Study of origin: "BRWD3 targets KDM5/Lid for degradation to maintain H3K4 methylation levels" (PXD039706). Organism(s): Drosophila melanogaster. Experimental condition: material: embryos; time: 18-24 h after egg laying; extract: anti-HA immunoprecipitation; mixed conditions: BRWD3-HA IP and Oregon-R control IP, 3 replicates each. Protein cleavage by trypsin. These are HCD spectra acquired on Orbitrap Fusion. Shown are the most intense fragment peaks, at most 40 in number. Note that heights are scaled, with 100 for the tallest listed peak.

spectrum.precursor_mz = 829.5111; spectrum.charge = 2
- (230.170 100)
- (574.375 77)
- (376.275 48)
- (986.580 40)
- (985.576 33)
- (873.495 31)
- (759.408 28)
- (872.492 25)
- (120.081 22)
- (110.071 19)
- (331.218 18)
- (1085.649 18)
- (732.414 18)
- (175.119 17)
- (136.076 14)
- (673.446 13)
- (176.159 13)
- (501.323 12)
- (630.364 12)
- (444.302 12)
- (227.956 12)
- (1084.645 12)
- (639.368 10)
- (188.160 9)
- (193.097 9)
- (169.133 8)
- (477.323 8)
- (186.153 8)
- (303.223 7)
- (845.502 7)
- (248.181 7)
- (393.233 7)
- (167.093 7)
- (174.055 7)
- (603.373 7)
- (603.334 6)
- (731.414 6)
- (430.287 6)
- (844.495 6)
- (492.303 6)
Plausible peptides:
1. [TMT6plex]-TLGEELLVPTK[TMT6plex] - high
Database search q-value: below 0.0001
Measured neutral mass: 1657.008 Da
Order not shown by the fragments: none
Fragment ions:
- 230.170: intact tag
- 303.223: a1+
- 331.218: b1+
- 376.275: y1+
- 444.302: b2+
- 477.323: y2+
- 501.323: b3+
- 574.375: y3+
- 630.364: b4+
- 673.446: y4+
- 731.414: a5+
- 759.408: b5+
- 844.495: a6+
- 872.492: b6+
- 985.576: b7+
- 986.580: b7+ 13C
- 1084.645: b8+